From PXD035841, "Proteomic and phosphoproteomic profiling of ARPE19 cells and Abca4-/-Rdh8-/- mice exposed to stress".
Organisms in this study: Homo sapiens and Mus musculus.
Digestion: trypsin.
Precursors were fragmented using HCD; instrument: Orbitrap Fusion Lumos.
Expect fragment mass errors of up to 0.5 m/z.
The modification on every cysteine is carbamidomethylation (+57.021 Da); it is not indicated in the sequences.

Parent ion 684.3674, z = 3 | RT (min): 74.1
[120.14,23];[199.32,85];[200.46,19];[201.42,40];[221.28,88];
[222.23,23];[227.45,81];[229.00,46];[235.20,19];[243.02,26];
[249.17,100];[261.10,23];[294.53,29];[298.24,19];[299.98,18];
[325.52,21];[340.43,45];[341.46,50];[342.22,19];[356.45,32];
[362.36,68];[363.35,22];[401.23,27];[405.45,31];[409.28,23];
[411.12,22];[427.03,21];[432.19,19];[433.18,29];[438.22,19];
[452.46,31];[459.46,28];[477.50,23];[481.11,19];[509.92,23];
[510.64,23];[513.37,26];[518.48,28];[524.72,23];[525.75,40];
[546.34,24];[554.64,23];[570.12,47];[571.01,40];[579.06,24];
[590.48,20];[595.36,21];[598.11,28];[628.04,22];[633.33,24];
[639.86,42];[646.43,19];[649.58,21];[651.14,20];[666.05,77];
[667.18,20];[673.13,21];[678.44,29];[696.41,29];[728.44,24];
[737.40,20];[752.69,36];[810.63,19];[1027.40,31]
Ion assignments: y4 at 477.50, y8^2 at 452.46, y9^2 +F at 525.75, y12^2 +NQV at 696.41, b2 +TF at 249.17, b4 +LA at 433.18, b5 +L at 546.34, b12-H2O^2 at 649.58, a2 at 221.28, y3 or b3 at 362.36, precursor-H2O^3 at 678.44, immonium F at 120.14
Likeliest peptide: TFLALINQVFPAEEDSKK with an M+1 precursor
Probability: 90%
Mods: none | Elemental formula: C94H148N22O29 | Cleavages seen: 7 of 17 | Precursor neutral mass: 2050.080 Da (M+1 peak) | Stretches of unproven order: T1-F2, L3-A4, N7-V9, P11-E14, D15-K18